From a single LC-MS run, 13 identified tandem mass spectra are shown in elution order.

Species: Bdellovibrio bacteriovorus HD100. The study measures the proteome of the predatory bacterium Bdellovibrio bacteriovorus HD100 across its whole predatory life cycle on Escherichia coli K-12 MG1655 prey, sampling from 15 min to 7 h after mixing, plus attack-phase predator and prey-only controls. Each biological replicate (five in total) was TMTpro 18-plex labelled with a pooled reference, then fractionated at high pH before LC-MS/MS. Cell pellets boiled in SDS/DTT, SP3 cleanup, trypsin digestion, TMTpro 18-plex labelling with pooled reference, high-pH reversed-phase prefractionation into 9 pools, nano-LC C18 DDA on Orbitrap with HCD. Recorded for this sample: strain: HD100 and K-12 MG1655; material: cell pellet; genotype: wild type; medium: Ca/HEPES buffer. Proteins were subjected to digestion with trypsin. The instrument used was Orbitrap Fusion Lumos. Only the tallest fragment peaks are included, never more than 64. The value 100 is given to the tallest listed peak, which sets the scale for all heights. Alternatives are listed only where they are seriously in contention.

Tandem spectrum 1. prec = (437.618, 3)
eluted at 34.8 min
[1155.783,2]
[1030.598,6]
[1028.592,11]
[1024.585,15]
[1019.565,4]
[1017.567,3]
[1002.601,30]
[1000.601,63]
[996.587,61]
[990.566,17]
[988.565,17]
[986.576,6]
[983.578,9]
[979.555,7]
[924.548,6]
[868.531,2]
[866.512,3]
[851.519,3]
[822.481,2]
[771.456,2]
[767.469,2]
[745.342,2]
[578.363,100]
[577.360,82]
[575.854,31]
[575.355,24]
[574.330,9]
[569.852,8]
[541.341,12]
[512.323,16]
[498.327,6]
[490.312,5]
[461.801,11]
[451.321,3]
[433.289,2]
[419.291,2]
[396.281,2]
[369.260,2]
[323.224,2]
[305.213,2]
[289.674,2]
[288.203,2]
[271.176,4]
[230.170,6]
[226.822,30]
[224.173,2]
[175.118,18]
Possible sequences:
1. [TMTpro]-K[TMTpro]GAGTLR - highly likely, 90%
Fragment ions: 175.118 y1, 271.176 y2-NH3, 288.203 y2, 305.213 tag ion, 369.260 b1 2+, 433.289 b3 2+, 461.801 b4 2+, 512.323 b5 2+, 574.330 y6

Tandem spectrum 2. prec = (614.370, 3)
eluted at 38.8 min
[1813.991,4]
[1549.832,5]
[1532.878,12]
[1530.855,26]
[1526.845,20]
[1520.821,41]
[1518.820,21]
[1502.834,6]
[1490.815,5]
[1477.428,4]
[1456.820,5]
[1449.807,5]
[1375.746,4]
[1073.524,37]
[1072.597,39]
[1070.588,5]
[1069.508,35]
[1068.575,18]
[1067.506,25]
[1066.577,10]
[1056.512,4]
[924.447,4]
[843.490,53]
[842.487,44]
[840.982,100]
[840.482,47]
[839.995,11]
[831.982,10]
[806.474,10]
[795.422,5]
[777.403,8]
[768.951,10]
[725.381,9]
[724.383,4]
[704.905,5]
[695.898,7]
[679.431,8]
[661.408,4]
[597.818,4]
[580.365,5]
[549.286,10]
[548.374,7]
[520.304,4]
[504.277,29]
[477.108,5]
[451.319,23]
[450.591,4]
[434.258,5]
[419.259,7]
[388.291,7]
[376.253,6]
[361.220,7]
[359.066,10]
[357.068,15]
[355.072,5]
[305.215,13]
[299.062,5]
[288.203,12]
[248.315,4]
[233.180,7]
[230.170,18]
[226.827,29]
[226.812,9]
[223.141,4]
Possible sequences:
1. [TMTpro]-NTTSSYK[TMTpro]K[TMTpro] - highly likely, 90%
Fragment ions: 305.215 tag ion, 419.259 b1, 451.319 y1, 520.304 b2, 661.408 y6 2+, 695.898 b7 2+, 777.403 b5-H2O, 795.422 b5

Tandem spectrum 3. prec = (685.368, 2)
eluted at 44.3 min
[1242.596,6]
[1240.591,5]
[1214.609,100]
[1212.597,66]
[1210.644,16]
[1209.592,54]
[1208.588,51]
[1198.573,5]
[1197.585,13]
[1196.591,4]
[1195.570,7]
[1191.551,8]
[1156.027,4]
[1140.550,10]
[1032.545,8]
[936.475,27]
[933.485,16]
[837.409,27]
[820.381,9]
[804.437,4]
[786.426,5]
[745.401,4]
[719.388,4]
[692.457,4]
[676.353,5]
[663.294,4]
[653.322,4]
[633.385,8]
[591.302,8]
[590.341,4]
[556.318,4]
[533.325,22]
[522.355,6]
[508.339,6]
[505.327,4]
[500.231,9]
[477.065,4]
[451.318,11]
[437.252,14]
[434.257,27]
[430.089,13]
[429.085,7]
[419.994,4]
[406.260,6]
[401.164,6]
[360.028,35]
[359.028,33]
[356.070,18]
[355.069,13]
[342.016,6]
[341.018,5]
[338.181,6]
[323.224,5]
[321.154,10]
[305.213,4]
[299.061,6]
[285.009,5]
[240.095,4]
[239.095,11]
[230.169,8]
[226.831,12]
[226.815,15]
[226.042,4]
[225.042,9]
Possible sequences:
1. [TMTpro]-EVPSSEVYR - almost certain, 99%
Fragment ions: 305.213 tag ion, 321.154 y2-NH3, 338.181 y2, 401.164 int PSSE, 406.260 a1, 434.257 b1, 437.252 y3, 500.231 int PSSEV, 505.327 a2, 533.325 b2, 653.322 y5, 663.294 int PSSEVY, 676.353 precursor-H2O 2+, 786.426 b5-H2O, 804.437 b5, 820.381 y7-NH3, 837.409 y7, 933.485 b6, 936.475 y8, 1032.545 b7

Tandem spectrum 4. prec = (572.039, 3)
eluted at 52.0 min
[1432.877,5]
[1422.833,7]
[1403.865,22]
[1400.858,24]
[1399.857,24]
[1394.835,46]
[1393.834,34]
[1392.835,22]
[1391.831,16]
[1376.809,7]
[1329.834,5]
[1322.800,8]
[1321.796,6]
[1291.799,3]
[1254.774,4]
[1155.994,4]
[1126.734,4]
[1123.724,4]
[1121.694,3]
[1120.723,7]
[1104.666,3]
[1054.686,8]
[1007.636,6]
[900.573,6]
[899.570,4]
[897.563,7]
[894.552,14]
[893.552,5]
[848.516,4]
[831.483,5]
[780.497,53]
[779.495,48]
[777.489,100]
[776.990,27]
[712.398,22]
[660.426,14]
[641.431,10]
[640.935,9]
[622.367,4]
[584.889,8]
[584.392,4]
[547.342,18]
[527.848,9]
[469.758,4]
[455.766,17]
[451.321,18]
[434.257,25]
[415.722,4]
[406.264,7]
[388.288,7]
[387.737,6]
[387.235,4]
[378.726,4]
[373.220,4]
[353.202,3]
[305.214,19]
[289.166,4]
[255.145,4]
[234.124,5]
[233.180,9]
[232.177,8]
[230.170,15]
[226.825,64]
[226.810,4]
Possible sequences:
1. [TMTpro]-ELIGNK[TMTpro]K[TMTpro] - highly likely, 90%
Fragment ions: 305.214 tag ion, 406.264 a1, 434.257 b1, 451.321 y1, 527.848 y4 2+, 547.342 b2, 584.392 y5 2+, 640.935 y6 2+, 641.431 y6 2+ 13C, 660.426 b3, 831.483 b5, 1054.686 y4

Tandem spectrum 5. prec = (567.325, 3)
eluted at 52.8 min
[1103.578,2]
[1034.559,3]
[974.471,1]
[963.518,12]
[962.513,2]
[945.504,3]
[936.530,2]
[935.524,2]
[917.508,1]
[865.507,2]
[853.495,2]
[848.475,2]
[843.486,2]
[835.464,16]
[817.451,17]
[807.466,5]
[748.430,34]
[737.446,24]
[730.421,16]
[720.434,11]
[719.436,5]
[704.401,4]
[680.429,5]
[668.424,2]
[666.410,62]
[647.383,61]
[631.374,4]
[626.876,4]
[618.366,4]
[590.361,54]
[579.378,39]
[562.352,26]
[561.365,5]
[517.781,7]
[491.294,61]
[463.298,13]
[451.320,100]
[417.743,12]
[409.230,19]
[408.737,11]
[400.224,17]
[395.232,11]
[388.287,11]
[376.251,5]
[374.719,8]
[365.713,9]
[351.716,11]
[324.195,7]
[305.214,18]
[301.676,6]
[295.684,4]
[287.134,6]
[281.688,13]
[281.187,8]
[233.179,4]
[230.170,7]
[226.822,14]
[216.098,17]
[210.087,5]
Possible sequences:
1. [TMTpro]-WVGTSQASQK[TMTpro] - almost certain, 99%
Fragment ions: 216.098 int SQ, 287.134 int SQA, 305.214 tag ion, 451.320 y1, 463.298 a1, 491.294 b1, 561.365 y2-H2O, 562.352 y2-NH3, 579.378 y2, 590.361 b2, 647.383 b3, 666.410 y3, 719.436 y4-H2O, 720.434 a4, 730.421 b4-H2O, 737.446 y4, 748.430 b4, 807.466 a5, 817.451 b5-H2O, 835.464 b5, 848.475 y5-NH3, 865.507 y5, 935.524 a6, 945.504 b6-H2O, 963.518 b6, 1034.559 b7, 1103.578 b8-H2O

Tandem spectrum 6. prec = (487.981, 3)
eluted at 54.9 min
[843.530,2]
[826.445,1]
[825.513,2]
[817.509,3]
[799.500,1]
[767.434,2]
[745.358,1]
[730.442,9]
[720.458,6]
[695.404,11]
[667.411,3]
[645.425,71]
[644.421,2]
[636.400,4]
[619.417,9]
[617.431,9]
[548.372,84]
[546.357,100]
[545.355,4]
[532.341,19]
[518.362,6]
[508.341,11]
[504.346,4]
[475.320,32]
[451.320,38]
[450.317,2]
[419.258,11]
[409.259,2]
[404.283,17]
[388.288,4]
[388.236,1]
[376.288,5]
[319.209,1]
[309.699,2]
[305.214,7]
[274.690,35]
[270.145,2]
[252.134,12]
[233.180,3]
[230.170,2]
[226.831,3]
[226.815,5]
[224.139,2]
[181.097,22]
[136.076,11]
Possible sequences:
1. [TMTpro]-VAAVPTAPK[TMTpro] - almost certain, 99%
Fragment ions: 252.134 int PTA-H2O, 270.145 int PTA, 274.690 y2 2+, 305.214 tag ion, 376.288 a1, 404.283 b1, 409.259 y5 2+, 451.320 y1, 475.320 b2, 518.362 a3, 546.357 b3, 548.372 y2, 617.431 a4, 645.425 b4, 720.458 y4, 799.500 y5-H2O, 817.509 y5, 825.513 b6-H2O, 843.530 b6

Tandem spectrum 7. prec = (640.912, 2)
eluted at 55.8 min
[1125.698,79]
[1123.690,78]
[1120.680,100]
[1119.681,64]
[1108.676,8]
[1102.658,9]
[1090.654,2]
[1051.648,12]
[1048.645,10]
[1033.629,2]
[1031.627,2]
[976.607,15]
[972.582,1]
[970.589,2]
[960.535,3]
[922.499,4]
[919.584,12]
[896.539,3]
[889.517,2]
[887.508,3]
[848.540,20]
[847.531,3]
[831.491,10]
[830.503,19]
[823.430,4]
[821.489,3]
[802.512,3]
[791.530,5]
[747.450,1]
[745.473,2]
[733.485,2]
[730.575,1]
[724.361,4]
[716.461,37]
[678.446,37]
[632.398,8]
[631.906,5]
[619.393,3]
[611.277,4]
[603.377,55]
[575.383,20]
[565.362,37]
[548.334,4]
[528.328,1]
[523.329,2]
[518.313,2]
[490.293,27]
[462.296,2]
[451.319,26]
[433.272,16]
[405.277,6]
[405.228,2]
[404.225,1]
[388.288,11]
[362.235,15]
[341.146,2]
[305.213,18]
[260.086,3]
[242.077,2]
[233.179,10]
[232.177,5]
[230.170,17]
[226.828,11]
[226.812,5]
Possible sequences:
1. [TMTpro]-GAGILNK[TMTpro] - almost certain, 99%
Fragment ions: 305.213 tag ion, 362.235 b1, 405.277 a2, 433.272 b2, 451.319 y1, 462.296 a3, 490.293 b3, 548.334 y2-NH3, 565.362 y2, 575.383 a4, 603.377 b4, 631.906 precursor-H2O 2+, 632.398 precursor-NH3 2+, 678.446 y3, 716.461 b5, 791.530 y4, 802.512 a6, 830.503 b6, 919.584 y6

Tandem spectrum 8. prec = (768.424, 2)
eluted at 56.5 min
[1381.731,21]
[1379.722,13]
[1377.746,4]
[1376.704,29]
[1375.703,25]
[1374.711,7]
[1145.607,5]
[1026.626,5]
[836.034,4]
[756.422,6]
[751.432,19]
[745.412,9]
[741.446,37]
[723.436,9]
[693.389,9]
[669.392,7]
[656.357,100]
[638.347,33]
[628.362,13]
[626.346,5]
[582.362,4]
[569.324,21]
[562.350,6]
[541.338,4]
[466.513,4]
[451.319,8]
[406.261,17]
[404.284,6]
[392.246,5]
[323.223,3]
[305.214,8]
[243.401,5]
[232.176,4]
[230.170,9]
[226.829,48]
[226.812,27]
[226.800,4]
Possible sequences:
1. [TMTpro]-SGLMSSSMK[TMTpro] - highly likely, 90%
Fragment ions: 305.214 tag ion, 392.246 b1, 451.319 y1, 562.350 b3, 582.362 y2, 669.392 y3, 693.389 b4, 756.422 y4

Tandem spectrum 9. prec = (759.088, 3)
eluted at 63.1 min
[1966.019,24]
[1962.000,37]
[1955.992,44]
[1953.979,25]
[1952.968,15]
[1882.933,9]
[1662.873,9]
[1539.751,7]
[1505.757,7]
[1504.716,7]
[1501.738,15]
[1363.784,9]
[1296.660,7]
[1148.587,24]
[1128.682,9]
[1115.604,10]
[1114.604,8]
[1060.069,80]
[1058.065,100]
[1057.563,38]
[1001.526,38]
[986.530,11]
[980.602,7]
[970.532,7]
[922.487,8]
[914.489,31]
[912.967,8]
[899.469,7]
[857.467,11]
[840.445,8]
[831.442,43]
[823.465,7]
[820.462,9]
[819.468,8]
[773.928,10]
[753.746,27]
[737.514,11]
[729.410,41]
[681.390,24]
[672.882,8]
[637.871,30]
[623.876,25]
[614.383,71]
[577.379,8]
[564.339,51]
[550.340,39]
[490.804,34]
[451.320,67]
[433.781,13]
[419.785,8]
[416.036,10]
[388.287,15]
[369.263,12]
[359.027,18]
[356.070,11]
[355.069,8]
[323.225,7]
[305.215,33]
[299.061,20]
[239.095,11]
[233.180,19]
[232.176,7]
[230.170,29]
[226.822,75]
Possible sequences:
1. [TMTpro]-K[TMTpro]ENFFSGQDYK[TMTpro] - almost certain, 99%
Fragment ions: 305.215 tag ion, 369.263 b1 2+, 433.781 b2 2+, 451.320 y1, 490.804 b3 2+, 564.339 b4 2+, 614.383 y2, 637.871 b5 2+, 681.390 b6 2+, 729.410 y3, 737.514 b1, 773.928 b8 2+, 831.442 b9 2+, 840.445 y4-NH3, 857.467 y4, 912.967 b10 2+, 914.489 y5, 980.602 b3, 1001.526 y6, 1148.587 y7

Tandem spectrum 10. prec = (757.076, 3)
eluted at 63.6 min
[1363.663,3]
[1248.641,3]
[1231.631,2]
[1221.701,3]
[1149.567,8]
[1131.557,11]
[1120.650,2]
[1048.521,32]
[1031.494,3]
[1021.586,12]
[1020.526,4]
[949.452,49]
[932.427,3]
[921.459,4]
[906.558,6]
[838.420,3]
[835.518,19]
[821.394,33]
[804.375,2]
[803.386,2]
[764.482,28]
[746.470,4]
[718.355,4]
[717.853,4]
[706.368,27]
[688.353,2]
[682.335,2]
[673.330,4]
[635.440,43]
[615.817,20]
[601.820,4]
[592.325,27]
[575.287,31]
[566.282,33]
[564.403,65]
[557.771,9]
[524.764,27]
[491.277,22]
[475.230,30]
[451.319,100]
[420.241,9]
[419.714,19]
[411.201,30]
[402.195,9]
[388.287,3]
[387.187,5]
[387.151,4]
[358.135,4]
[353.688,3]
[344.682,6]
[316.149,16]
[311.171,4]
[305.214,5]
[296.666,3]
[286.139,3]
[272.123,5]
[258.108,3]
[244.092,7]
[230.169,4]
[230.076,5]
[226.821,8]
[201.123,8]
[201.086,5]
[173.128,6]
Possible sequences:
1. [TMTpro]-DATNDQVTVDAAEAIK[TMTpro] - almost certain, 99%
Fragment ions: 173.128 int VT-CO, 201.086 int AE, 201.123 int VT, 230.076 int ND, 244.092 int DQ, 258.108 int DAA, 272.123 int AAE, 286.139 int VDA, 305.214 tag ion, 316.149 int TVD, 358.135 int NDQ, 387.151 int DAAE, 387.187 int TVDA, 420.241 b1, 451.319 y1, 491.277 b2, 564.403 y2, 592.325 b3, 635.440 y3, 688.353 b4-H2O, 706.368 b4, 746.470 y4-H2O, 764.482 y4, 803.386 b5-H2O, 804.375 b5-NH3, 821.394 b5, 835.518 y5, 906.558 y6, 921.459 a6, 932.427 b6-NH3, 949.452 b6, 1020.526 a7, 1021.586 y7, 1031.494 b7-NH3, 1048.521 b7, 1120.650 y8, 1131.557 b8-H2O, 1149.567 b8, 1221.701 y9, 1248.641 b9, 1363.663 b10

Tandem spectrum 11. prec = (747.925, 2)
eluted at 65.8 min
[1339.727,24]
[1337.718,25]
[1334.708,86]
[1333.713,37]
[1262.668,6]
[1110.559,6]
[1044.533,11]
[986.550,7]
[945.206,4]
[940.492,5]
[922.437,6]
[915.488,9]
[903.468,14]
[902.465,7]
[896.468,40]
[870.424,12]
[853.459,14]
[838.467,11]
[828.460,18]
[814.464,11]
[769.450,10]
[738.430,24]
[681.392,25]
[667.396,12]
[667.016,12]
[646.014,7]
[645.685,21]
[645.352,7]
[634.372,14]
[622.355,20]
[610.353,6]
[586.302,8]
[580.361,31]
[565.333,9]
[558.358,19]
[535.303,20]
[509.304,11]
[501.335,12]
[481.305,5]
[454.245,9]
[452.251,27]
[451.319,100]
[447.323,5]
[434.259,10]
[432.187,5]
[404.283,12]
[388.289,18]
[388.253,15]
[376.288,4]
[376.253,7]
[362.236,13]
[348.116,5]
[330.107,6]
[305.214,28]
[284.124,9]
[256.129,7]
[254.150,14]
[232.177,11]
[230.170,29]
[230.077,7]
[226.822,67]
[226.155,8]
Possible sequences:
1. [TMTpro]-GFTAFSEK[TMTpro] - almost certain, 99%
Fragment ions: 305.214 tag ion, 362.236 b1, 451.319 y1, 481.305 a2, 509.304 b2, 580.361 y2, 610.353 b3, 667.396 y3, 681.392 b4, 814.464 y4, 828.460 b5, 915.488 b6, 986.550 y6, 1044.533 b7

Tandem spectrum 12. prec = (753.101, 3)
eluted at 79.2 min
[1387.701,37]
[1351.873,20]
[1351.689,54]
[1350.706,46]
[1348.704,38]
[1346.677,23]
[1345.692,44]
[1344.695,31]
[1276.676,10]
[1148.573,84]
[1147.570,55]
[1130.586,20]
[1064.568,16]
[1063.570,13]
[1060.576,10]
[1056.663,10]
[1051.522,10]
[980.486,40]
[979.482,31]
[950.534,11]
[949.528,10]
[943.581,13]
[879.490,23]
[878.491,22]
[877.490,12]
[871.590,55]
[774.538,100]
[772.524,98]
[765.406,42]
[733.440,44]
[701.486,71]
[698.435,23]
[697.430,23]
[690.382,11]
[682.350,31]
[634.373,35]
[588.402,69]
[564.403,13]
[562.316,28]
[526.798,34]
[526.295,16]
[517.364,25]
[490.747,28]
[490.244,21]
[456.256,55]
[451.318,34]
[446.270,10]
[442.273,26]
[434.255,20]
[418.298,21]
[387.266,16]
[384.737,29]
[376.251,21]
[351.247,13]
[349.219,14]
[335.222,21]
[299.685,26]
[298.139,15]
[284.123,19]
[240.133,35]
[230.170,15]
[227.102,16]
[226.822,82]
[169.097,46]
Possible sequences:
1. [TMTpro]-LVALAVPAAPAPEAPEPPSR - almost certain, 99%
Fragment ions: 240.133 int PAA, 298.139 int APE, 418.298 b1, 456.256 y4, 490.244 y9 2+, 517.364 b2, 588.402 b3, 682.350 y6, 701.486 b4, 772.524 b5, 871.590 b6, 979.482 y9, 1147.570 y11

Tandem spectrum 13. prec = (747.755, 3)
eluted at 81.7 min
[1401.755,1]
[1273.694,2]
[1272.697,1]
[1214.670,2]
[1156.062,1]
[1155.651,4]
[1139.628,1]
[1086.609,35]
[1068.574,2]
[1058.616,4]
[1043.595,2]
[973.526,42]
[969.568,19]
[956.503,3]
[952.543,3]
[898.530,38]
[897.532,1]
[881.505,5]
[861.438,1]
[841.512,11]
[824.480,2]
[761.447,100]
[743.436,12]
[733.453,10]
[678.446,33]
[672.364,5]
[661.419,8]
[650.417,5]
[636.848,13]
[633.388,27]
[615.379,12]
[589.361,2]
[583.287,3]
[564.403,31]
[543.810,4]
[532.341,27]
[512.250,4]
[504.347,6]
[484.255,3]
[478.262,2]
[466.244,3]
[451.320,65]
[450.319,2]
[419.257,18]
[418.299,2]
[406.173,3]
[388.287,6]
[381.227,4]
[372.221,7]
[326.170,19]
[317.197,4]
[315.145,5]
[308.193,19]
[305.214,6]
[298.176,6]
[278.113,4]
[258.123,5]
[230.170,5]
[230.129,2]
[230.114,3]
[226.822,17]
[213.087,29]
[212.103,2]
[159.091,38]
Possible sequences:
1. [TMTpro]-NITQPDLWAGYNLK[TMTpro] - almost certain, 99%
Fragment ions: 159.091 immonium W, 212.103 int TQ-H2O, 213.087 int PD, 230.114 int TQ, 230.129 int WA-CO, 258.123 int WA, 278.113 int YN, 305.214 tag ion, 315.145 int WAG, 326.170 int PDL, 406.173 int AGYN, 419.257 b1, 451.320 y1, 504.347 a2, 512.250 int PDLW, 532.341 b2, 564.403 y2, 583.287 int PDLWA, 615.379 b3-H2O, 633.388 b3, 661.419 y3-NH3, 678.446 y3, 733.453 a4, 743.436 b4-H2O, 761.447 b4, 824.480 y4-NH3, 841.512 y4, 881.505 y5-NH3, 898.530 y5, 952.543 y6-NH3, 956.503 b6-NH3, 969.568 y6, 973.526 b6, 1058.616 a7, 1086.609 b7, 1155.651 y7, 1272.697 b8, 1273.694 b8 13C